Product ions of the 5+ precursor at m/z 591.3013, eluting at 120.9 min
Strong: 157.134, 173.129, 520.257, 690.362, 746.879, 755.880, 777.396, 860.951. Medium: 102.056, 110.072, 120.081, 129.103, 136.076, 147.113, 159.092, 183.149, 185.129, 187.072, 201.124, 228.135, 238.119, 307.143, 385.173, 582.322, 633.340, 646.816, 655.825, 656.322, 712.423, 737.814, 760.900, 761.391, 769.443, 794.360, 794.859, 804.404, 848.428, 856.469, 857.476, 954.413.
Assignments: 147.11 y1 +K | 520.26 y4 +NC(cam)V | 633.34 y5 +I | 690.36 y6 +G | 777.40 y7 +S | 848.43 y8 +A | 201.12 b2 +TV | 655.83 b11++ | 755.88 b13++ +TV | 804.40 b14++ +P | 860.95 b15++ +I | 129.10 y1-H2O | 646.82 b11-H2O++ | 746.88 b13-H2O++ | 173.13 a2 | 187.07 internal-GE | 228.14 internal-QV | 385.17 internal-PTGE | 102.06 immonium E | 110.07 immonium H | 159.09 immonium W | 656.32 b11++ isotope
Best candidate: TVGWDHQVLHHTVPIPTGEASGINC(cam)VK, 90%
Share of listed intensity explained: 61%; Termini: one end was not made by the enzyme; Residues whose order the peaks leave open: T1-V2, G3-H11, T12-V13, P16-E19, N24-V26

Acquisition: Recorded for this sample: organism: Gallus gallus; fraction: high-pH fraction 7. Digested with trypsin. How were the spectra acquired? On Q Exactive, using HCD.